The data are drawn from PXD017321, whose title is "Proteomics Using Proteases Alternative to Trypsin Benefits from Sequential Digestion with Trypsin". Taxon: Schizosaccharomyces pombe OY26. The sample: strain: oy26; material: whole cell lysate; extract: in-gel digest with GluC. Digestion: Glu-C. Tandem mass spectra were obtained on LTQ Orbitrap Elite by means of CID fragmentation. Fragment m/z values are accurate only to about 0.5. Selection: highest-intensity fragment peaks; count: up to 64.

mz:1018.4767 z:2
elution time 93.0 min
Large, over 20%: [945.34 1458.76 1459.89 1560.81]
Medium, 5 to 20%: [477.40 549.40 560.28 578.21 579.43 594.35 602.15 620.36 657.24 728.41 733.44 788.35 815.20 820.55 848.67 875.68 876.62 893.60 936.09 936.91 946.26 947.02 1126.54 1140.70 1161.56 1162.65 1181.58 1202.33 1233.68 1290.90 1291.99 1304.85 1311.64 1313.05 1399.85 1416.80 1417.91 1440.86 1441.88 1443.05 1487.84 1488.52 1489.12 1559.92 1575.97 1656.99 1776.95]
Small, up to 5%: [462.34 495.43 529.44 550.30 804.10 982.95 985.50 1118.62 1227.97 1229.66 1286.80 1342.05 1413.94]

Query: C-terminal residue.
E (glutamate).

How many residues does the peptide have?
Number of residues: 19.

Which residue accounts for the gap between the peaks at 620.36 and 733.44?
The two peaks differ by 113.08; this matches leucine or isoleucine (L/I), residue mass 113.08.

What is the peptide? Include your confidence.
FTEVTPAEDQNALASSNIE
Probability correct: 0.99

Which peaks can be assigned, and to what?
y4 at 462.34, b4 at 477.40, y5 at 549.40, b5-H2O at 560.28, b5 at 578.21, y6 at 620.36, b7-H2O at 728.41, y7 at 733.44, b10 at 1118.62, y11 at 1161.56, b12-NH3 at 1286.80, b13-NH3 at 1399.85, b13 at 1416.80, y14-H2O at 1440.86, y14 at 1458.76, a14 at 1459.89, b14 at 1487.84, y15 at 1559.92

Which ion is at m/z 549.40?
You are looking at y5 at m/z 549.40, which corresponds to the last 5 residues (SSNIE), charge 1+.

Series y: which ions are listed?
y4, y5, y6, y7, y11, y14 and y15.